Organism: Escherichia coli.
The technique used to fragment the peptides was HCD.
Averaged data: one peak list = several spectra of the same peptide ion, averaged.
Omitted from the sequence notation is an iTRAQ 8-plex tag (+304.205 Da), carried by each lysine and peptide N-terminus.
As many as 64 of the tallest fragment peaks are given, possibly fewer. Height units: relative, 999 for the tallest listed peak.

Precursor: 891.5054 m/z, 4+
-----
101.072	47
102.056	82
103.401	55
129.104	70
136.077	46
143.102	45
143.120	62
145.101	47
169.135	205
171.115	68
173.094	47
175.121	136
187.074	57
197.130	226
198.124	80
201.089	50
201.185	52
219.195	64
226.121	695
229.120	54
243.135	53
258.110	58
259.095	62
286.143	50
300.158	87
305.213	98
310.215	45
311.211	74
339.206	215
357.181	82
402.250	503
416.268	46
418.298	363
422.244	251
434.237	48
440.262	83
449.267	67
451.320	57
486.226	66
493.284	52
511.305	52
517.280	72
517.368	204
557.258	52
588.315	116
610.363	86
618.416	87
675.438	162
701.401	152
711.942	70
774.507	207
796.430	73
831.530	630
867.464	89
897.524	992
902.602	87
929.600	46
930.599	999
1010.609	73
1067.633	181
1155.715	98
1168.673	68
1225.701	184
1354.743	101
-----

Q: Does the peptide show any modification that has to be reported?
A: No, there is none to report.

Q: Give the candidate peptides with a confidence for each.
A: IVTGVGVPQITAVADAVEALEGTGIPVIADGGIR
Certainty: firm
Other candidates: none

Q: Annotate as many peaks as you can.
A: 930.599 b7, 897.524 y9, 226.121 int PQ, 831.530 b6, 402.250 y4, 418.298 b1, 197.130 int VP, 339.206 int PQI, 774.507 b5, 169.135 int VP-28, 517.368 b2, 1225.701 y13, 1067.633 y11, 675.438 b4, 701.401 y7, 175.121 y1, 588.315 y6, 1354.743 y14, 305.213 tag ion, 1155.715 b9, 300.158 int AVE, 902.602 a7, 618.416 b3, 610.363 int PQITAV, 440.262 y9-18(2+), 102.056 immonium E, 357.181 int AVAD, 198.124 int PQ-28, 1010.609 y10, 517.280 y5, 171.115 int AV, 1168.673 y12, 449.267 y9(2+), 143.120 int AV-28, 258.110 int ADA, 187.074 int AD, 229.120 int VE, 243.135 int LE, 201.089 int EA, 286.143 y6-17(2+), 173.094 int TA, 145.101 int TA-28, 101.072 immonium Q, 310.215 int IPV

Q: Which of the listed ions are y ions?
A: y1, y4, y5, y6, y7, y9, y10, y11, y12, y13 and y14.

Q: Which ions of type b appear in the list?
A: b1, b2, b3, b4, b5, b6, b7 and b9.